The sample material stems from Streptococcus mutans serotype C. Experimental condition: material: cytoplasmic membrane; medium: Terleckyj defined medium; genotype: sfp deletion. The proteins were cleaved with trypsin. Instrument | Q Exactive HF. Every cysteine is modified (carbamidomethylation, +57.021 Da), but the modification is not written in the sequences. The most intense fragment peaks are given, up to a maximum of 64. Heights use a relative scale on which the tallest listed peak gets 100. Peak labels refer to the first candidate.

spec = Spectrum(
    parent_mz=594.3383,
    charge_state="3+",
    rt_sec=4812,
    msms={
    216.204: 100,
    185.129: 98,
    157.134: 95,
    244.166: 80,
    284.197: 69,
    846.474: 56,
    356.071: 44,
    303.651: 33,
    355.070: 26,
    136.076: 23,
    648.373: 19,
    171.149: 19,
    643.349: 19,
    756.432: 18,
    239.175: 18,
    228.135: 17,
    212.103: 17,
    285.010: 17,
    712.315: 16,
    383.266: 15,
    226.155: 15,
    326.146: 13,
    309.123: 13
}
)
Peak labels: 244.166 = y2 +PK | 648.373 = y6 | 846.474 = y8 +PT | 185.129 = b2 +AL | 284.197 = b3 +V | 383.266 = b4 +V | 226.155 = y2-H2O | 157.134 = a2 | 212.103 = NP internal | 228.135 = IN internal | 326.146 = NPN internal | 136.076 = imm. Y
Sequences that fit:
* ALVVINPNNPTGALYPK | 90%
Molecular formula: C82H133N21O23
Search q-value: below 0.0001
From protein: alanine transaminase (IGS65_009315, A0AAX1K5F5)